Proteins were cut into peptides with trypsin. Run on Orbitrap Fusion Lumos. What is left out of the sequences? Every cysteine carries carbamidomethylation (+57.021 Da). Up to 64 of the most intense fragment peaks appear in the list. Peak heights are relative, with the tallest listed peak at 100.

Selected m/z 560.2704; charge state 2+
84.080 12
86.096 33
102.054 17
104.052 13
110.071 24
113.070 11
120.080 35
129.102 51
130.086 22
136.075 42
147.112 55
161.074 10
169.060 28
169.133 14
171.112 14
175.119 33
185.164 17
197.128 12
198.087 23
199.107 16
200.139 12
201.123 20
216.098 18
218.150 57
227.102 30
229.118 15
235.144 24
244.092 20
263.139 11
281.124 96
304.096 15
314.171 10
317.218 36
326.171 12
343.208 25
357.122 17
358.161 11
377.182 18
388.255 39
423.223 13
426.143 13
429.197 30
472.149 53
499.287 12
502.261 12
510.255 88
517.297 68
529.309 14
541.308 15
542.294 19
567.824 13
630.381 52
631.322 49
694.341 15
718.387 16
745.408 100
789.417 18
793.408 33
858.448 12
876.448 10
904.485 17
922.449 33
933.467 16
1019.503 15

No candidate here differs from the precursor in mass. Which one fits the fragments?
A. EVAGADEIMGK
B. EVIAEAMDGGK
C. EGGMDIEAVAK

Candidate C: EGGMDIEAVAK. Matches (b and y ions) = 2 for A, 2 for B and 10 for C.

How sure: 0.99
Peaks accounted for: {"y7+": 745.408, "y5+": 517.297, "y2+": 218.150, "y1+": 147.112, "b5-H2O+": 472.149, "y6+": 630.381, "y1-H2O+": 129.102, "y4+": 388.255, "y3+": 317.218, "Imm-L/I": 86.096, "int. DIEA": 429.197, "b2-H2O+": 169.060, "y1-NH3+": 130.086, "b3+": 244.092, "y2-NH3+": 201.123, "a3+": 216.098, "b4-H2O+": 357.122, "a1+": 102.054, "y9+": 933.467, "int. GMD": 304.096, "int. DI": 229.118, "int. AV": 171.112, "Imm-M": 104.052, "y5-H2O+": 499.287, "Imm-K-NH3": 84.080, "y2-H2O+": 200.139, "int. DIE": 358.161, "y8+": 876.448, "int. IEA": 314.171}